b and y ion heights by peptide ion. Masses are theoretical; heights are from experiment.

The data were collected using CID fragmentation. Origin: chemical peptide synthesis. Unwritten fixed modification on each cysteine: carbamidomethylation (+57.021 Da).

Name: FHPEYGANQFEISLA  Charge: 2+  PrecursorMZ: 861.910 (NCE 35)
Mz:285.135 I:0.04 ion:b(2)
Mz:290.171 I:0.04 ion:y(3)
Mz:403.255 I:0.05 ion:y(4)
Mz:511.230 I:0.04 ion:b(4)
Mz:522.730 I:0.02 ion:b(9)(2+)
Mz:532.298 I:0.04 ion:y(5)
Mz:596.265 I:0.04 ion:b(10)(2+)
Mz:660.786 I:0.21 ion:b(11)(2+)
Mz:674.293 I:0.11 ion:b(5)
Mz:679.366 I:0.09 ion:y(6)
Mz:717.328 I:0.66 ion:b(12)(2+)
Mz:731.315 I:0.04 ion:b(6)
Mz:760.844 I:0.89 ion:b(13)(2+)
Mz:788.376 I:0.04 ion:y(14)(2+)
Mz:802.352 I:0.12 ion:b(7)
Mz:807.425 I:0.05 ion:y(7)
Mz:817.386 I:1.00 ion:b(14)(2+)
Mz:916.395 I:0.09 ion:b(8)
Mz:921.468 I:0.04 ion:y(8)
Mz:1044.453 I:0.18 ion:b(9)
Mz:1049.526 I:0.02 ion:y(10)
Mz:1191.522 I:0.16 ion:b(10)
Mz:1212.589 I:0.04 ion:y(11)
Mz:1320.564 I:0.21 ion:b(11)
Mz:1433.648 I:0.29 ion:b(12)
Mz:1438.685 I:0.05 ion:y(13)
Mz:1520.680 I:0.04 ion:b(13)

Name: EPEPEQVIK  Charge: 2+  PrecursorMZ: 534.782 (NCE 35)
Mz:227.103 I:0.05 ion:b(2)
Mz:244.166 I:0.01 ion:y(4)(2+)
Mz:260.197 I:0.17 ion:y(2)
Mz:356.145 I:0.03 ion:b(3)
Mz:357.213 I:0.26 ion:y(6)(2+)
Mz:359.265 I:0.17 ion:y(3)
Mz:421.735 I:0.10 ion:y(7)(2+)
Mz:453.198 I:0.02 ion:b(4)
Mz:470.261 I:0.07 ion:y(8)(2+)
Mz:487.324 I:0.17 ion:y(4)
Mz:582.241 I:0.02 ion:b(5)
Mz:616.366 I:0.06 ion:y(5)
Mz:710.299 I:0.02 ion:b(6)
Mz:713.419 I:1.00 ion:y(6)
Mz:842.462 I:0.07 ion:y(7)
Mz:922.452 I:0.04 ion:b(8)
Mz:939.515 I:0.02 ion:y(8)

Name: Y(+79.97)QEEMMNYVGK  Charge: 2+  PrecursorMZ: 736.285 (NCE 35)
Mz:290.658 I:0.02 ion:y(5)(2+)
Mz:303.203 I:0.18 ion:y(3)
Mz:356.178 I:0.03 ion:y(6)(2+)
Mz:372.096 I:0.44 ion:b(2)
Mz:466.266 I:0.23 ion:y(4)
Mz:486.220 I:0.07 ion:y(8)(2+)
Mz:501.138 I:0.16 ion:b(3)
Mz:580.309 I:0.51 ion:y(5)
Mz:614.770 I:0.11 ion:y(10)(2+)
Mz:630.181 I:0.24 ion:b(4)
Mz:711.349 I:0.70 ion:y(6)
Mz:761.221 I:0.28 ion:b(5)
Mz:842.390 I:0.64 ion:y(7)
Mz:892.262 I:0.31 ion:b(6)
Mz:971.432 I:0.53 ion:y(8)
Mz:1006.305 I:0.21 ion:b(7)
Mz:1100.475 I:1.00 ion:y(9)
Mz:1169.368 I:0.26 ion:b(8)
Mz:1228.534 I:0.02 ion:y(10)
Mz:1268.436 I:0.55 ion:b(9)
Mz:1325.458 I:0.15 ion:b(10)

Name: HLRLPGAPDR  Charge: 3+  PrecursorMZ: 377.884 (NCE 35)
Mz:175.119 I:0.34 ion:y(1)
Mz:194.103 I:0.07 ion:y(3)(2+)
Mz:204.129 I:0.09 ion:b(3)(2+)
Mz:251.150 I:0.10 ion:b(2)
Mz:260.671 I:0.05 ion:b(4)(2+)
Mz:290.146 I:0.03 ion:y(2)
Mz:306.659 I:0.10 ion:y(6)(2+)
Mz:309.198 I:0.04 ion:b(5)(2+)
Mz:337.708 I:0.08 ion:b(6)(2+)
Mz:363.201 I:0.02 ion:y(7)(2+)
Mz:373.227 I:0.02 ion:b(7)(2+)
Mz:387.199 I:0.19 ion:y(3)
Mz:407.251 I:0.03 ion:b(3)
Mz:421.753 I:0.02 ion:b(8)(2+)
Mz:441.251 I:0.41 ion:y(8)(2+)
Mz:458.236 I:0.05 ion:y(4)
Mz:479.267 I:0.51 ion:b(9)(2+)
Mz:497.793 I:1.00 ion:y(9)(2+)
Mz:515.257 I:0.10 ion:y(5)
Mz:520.335 I:0.05 ion:b(4)
Mz:612.310 I:0.08 ion:y(6)
Mz:674.410 I:0.03 ion:b(6)
Mz:725.394 I:0.03 ion:y(7)
Mz:745.447 I:0.09 ion:b(7)

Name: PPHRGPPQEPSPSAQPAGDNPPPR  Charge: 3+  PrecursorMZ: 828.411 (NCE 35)
Mz:272.172 I:0.02 ion:y(2)
Mz:273.151 I:0.01 ion:b(5)(2+)
Mz:321.677 I:0.01 ion:b(6)(2+)
Mz:369.224 I:0.06 ion:y(3)
Mz:370.204 I:0.01 ion:b(7)(2+)
Mz:434.233 I:0.05 ion:b(8)(2+)
Mz:460.733 I:0.06 ion:y(9)(2+)
Mz:466.277 I:0.18 ion:y(4)
Mz:488.273 I:0.04 ion:b(4)
Mz:498.754 I:0.21 ion:b(9)(2+)
Mz:524.762 I:0.02 ion:y(10)(2+)
Mz:545.294 I:0.03 ion:b(5)
Mz:547.281 I:0.04 ion:b(10)(2+)
Mz:580.320 I:0.40 ion:y(5)
Mz:590.797 I:0.08 ion:b(11)(2+)
Mz:603.797 I:0.01 ion:y(12)(2+)
Mz:639.323 I:0.04 ion:b(12)(2+)
Mz:642.347 I:0.02 ion:b(6)
Mz:652.323 I:0.23 ion:y(13)(2+)
Mz:682.839 I:0.04 ion:b(13)(2+)
Mz:695.347 I:0.04 ion:y(6)
Mz:718.357 I:0.13 ion:b(14)(2+)
Mz:739.400 I:0.04 ion:b(7)
Mz:744.365 I:0.21 ion:y(15)(2+)
Mz:752.369 I:0.11 ion:y(7)
Mz:782.387 I:0.85 ion:b(15)(2+)
Mz:808.887 I:0.02 ion:y(16)(2+)
Mz:866.432 I:0.03 ion:b(17)(2+)
Mz:867.458 I:0.08 ion:b(8)
Mz:872.916 I:0.01 ion:y(17)(2+)
Mz:894.942 I:0.02 ion:b(18)(2+)
Mz:920.458 I:1.00 ion:y(9)
Mz:921.442 I:0.52 ion:y(18)(2+)
Mz:952.456 I:0.49 ion:b(19)(2+)
Mz:969.969 I:0.11 ion:y(19)(2+)
Mz:996.501 I:0.25 ion:b(9)
Mz:998.480 I:0.12 ion:y(20)(2+)
Mz:1009.477 I:0.18 ion:b(20)(2+)
Mz:1048.517 I:0.09 ion:y(10)
Mz:1058.004 I:0.04 ion:b(21)(2+)
Mz:1076.530 I:0.07 ion:y(21)(2+)
Mz:1119.554 I:0.06 ion:y(11)
Mz:1145.060 I:0.11 ion:y(22)(2+)
Mz:1180.586 I:0.04 ion:b(11)
Mz:1193.586 I:0.07 ion:y(23)(2+)
Mz:1206.586 I:0.04 ion:y(12)
Mz:1303.639 I:0.09 ion:y(13)
Mz:1390.671 I:0.02 ion:y(14)
Mz:1435.708 I:0.01 ion:b(14)
Mz:1487.724 I:0.11 ion:y(15)
Mz:1563.766 I:0.03 ion:b(15)

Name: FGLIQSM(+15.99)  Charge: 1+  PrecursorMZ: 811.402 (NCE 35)
Mz:253.085 I:0.08 ion:y(2)
Mz:318.181 I:0.29 ion:b(3)
Mz:381.144 I:0.64 ion:y(3)
Mz:431.265 I:0.33 ion:b(4)
Mz:494.228 I:0.40 ion:y(4)
Mz:559.324 I:1.00 ion:b(5)
Mz:607.312 I:0.17 ion:y(5)
Mz:646.356 I:0.85 ion:b(6)
Mz:664.333 I:0.09 ion:y(6)

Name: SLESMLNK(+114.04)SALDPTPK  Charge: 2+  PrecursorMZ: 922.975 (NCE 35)
Mz:330.166 I:0.04 ion:b(3)
Mz:345.213 I:0.04 ion:y(3)
Mz:414.727 I:0.06 ion:y(8)(2+)
Mz:417.198 I:0.05 ion:b(4)
Mz:442.266 I:0.88 ion:y(4)
Mz:509.255 I:0.01 ion:b(8)(2+)
Mz:548.238 I:0.06 ion:b(5)
Mz:552.771 I:0.01 ion:b(9)(2+)
Mz:557.293 I:0.46 ion:y(5)
Mz:588.290 I:0.01 ion:b(10)(2+)
Mz:592.817 I:0.06 ion:y(10)(2+)
Mz:649.359 I:0.08 ion:y(11)(2+)
Mz:661.323 I:0.11 ion:b(6)
Mz:670.377 I:0.20 ion:y(6)
Mz:702.345 I:0.02 ion:b(12)(2+)
Mz:714.879 I:0.08 ion:y(12)(2+)
Mz:741.414 I:0.39 ion:y(7)
Mz:750.872 I:0.35 ion:b(13)(2+)
Mz:758.395 I:0.45 ion:y(13)(2+)
Mz:775.365 I:0.15 ion:b(7)
Mz:801.396 I:0.05 ion:b(14)(2+)
Mz:822.917 I:0.29 ion:y(14)(2+)
Mz:828.446 I:0.70 ion:y(8)
Mz:849.922 I:0.04 ion:b(15)(2+)
Mz:879.459 I:0.15 ion:y(15)(2+)
Mz:1017.503 I:0.30 ion:b(8)
Mz:1070.584 I:0.27 ion:y(9)
Mz:1104.535 I:0.13 ion:b(9)
Mz:1175.573 I:0.16 ion:b(10)
Mz:1184.627 I:0.58 ion:y(10)
Mz:1288.657 I:0.42 ion:b(11)
Mz:1297.711 I:0.35 ion:y(11)
Mz:1403.683 I:1.00 ion:b(12)
Mz:1428.751 I:0.06 ion:y(12)
Mz:1500.736 I:0.01 ion:b(13)
Mz:1515.784 I:0.05 ion:y(13)
Mz:1601.784 I:0.18 ion:b(14)
Mz:1644.826 I:0.01 ion:y(14)

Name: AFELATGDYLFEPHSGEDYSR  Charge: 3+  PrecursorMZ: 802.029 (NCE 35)
Mz:348.155 I:0.09 ion:b(3)
Mz:425.214 I:0.03 ion:y(3)
Mz:461.239 I:0.10 ion:b(4)
Mz:475.702 I:0.06 ion:y(8)(2+)
Mz:524.228 I:0.21 ion:y(9)(2+)
Mz:532.277 I:0.12 ion:b(5)
Mz:540.241 I:0.01 ion:y(4)
Mz:588.749 I:0.12 ion:y(10)(2+)
Mz:633.324 I:0.11 ion:b(6)
Mz:662.284 I:0.17 ion:y(11)(2+)
Mz:690.346 I:0.02 ion:b(7)
Mz:718.826 I:0.06 ion:y(12)(2+)
Mz:726.305 I:0.03 ion:y(6)
Mz:813.337 I:0.03 ion:y(7)
Mz:857.871 I:0.16 ion:y(14)(2+)
Mz:886.382 I:0.80 ion:y(15)(2+)
Mz:936.905 I:1.00 ion:y(16)(2+)
Mz:950.396 I:0.02 ion:y(8)
Mz:968.436 I:0.02 ion:b(9)
Mz:972.424 I:0.70 ion:y(17)(2+)
Mz:1028.966 I:0.37 ion:y(18)(2+)
Mz:1047.449 I:0.08 ion:y(9)
Mz:1081.520 I:0.05 ion:b(10)
Mz:1093.487 I:0.23 ion:y(19)(2+)
Mz:1176.492 I:0.01 ion:y(10)
Mz:1228.589 I:0.08 ion:b(11)
Mz:1357.631 I:0.03 ion:b(12)

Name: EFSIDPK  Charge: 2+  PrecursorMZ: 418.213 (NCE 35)
Mz:147.113 I:0.02 ion:y(1)
Mz:244.166 I:0.33 ion:y(2)
Mz:277.118 I:0.12 ion:b(2)
Mz:280.158 I:0.10 ion:y(5)(2+)
Mz:353.692 I:0.02 ion:y(6)(2+)
Mz:359.193 I:1.00 ion:y(3)
Mz:472.277 I:0.04 ion:y(4)
Mz:559.309 I:0.12 ion:y(5)
Mz:592.261 I:0.16 ion:b(5)
Mz:689.314 I:0.08 ion:b(6)
Mz:706.377 I:0.03 ion:y(6)

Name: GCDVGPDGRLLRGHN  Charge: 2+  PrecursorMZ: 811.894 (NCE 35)
Mz:327.141 I:0.03 ion:y(3)
Mz:333.086 I:0.03 ion:b(3)
Mz:432.155 I:0.04 ion:b(4)
Mz:461.770 I:0.29 ion:y(8)(2+)
Mz:489.176 I:0.04 ion:b(5)
Mz:567.810 I:0.04 ion:y(10)(2+)
Mz:570.777 I:0.03 ion:b(11)(2+)
Mz:596.326 I:0.09 ion:y(5)
Mz:645.855 I:1.00 ion:y(12)(2+)
Mz:648.828 I:0.13 ion:b(12)(2+)
Mz:677.338 I:0.07 ion:b(13)(2+)
Mz:701.256 I:0.16 ion:b(7)
Mz:703.368 I:0.10 ion:y(13)(2+)
Mz:709.410 I:0.03 ion:y(6)
Mz:745.868 I:0.64 ion:b(14)(2+)
Mz:758.277 I:0.04 ion:b(8)
Mz:783.384 I:0.06 ion:y(14)(2+)
Mz:914.378 I:0.03 ion:b(9)
Mz:922.533 I:0.43 ion:y(8)
Mz:1140.547 I:0.01 ion:b(11)

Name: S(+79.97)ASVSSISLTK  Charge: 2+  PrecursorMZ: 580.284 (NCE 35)
Mz:239.043 I:0.13 ion:b(2)
Mz:248.160 I:0.06 ion:y(2)
Mz:281.184 I:0.03 ion:y(5)(2+)
Mz:326.075 I:0.11 ion:b(3)
Mz:361.245 I:0.06 ion:y(3)
Mz:425.143 I:0.09 ion:b(4)
Mz:448.277 I:0.32 ion:y(4)
Mz:461.266 I:0.01 ion:y(9)(2+)
Mz:512.175 I:0.07 ion:b(5)
Mz:561.361 I:0.08 ion:y(5)
Mz:648.393 I:0.22 ion:y(6)
Mz:712.291 I:0.03 ion:b(7)
Mz:735.425 I:1.00 ion:y(7)
Mz:799.323 I:0.01 ion:b(8)
Mz:834.493 I:0.34 ion:y(8)
Mz:912.407 I:0.04 ion:b(9)
Mz:921.525 I:0.12 ion:y(9)
Mz:1013.455 I:0.03 ion:b(10)

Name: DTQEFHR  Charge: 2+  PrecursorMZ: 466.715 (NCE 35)
Mz:175.119 I:0.29 ion:y(1)
Mz:217.082 I:0.12 ion:b(2)
Mz:294.648 I:0.03 ion:y(4)(2+)
Mz:312.178 I:0.24 ion:y(2)
Mz:345.140 I:0.09 ion:b(3)
Mz:358.677 I:0.26 ion:y(5)(2+)
Mz:379.659 I:0.06 ion:b(6)(2+)
Mz:409.201 I:1.00 ion:y(6)(2+)
Mz:459.246 I:0.47 ion:y(3)
Mz:474.183 I:0.09 ion:b(4)
Mz:588.289 I:0.59 ion:y(4)
Mz:621.251 I:0.06 ion:b(5)
Mz:716.347 I:0.35 ion:y(5)
Mz:758.310 I:0.26 ion:b(6)

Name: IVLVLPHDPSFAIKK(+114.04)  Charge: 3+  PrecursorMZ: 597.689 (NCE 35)
Mz:213.160 I:0.11 ion:b(2)
Mz:261.156 I:0.03 ion:y(1)
Mz:326.244 I:0.06 ion:b(3)
Mz:389.251 I:0.02 ion:y(2)
Mz:425.312 I:0.05 ion:b(4)
Mz:452.766 I:0.04 ion:y(7)(2+)
Mz:492.797 I:0.01 ion:b(9)(2+)
Mz:502.335 I:0.04 ion:y(3)
Mz:510.280 I:0.02 ion:y(8)(2+)
Mz:536.313 I:0.02 ion:b(10)(2+)
Mz:538.396 I:0.05 ion:b(5)
Mz:573.372 I:0.04 ion:y(4)
Mz:578.809 I:0.14 ion:y(9)(2+)
Mz:627.336 I:0.27 ion:y(10)(2+)
Mz:645.366 I:0.09 ion:b(12)(2+)
Mz:683.878 I:0.29 ion:y(11)(2+)
Mz:701.908 I:0.03 ion:b(13)(2+)
Mz:720.440 I:0.02 ion:y(5)
Mz:733.412 I:0.20 ion:y(12)(2+)
Mz:765.956 I:0.01 ion:b(14)(2+)
Mz:772.508 I:0.02 ion:b(7)
Mz:789.954 I:1.00 ion:y(13)(2+)
Mz:839.488 I:0.09 ion:y(14)(2+)
Mz:904.525 I:0.03 ion:y(7)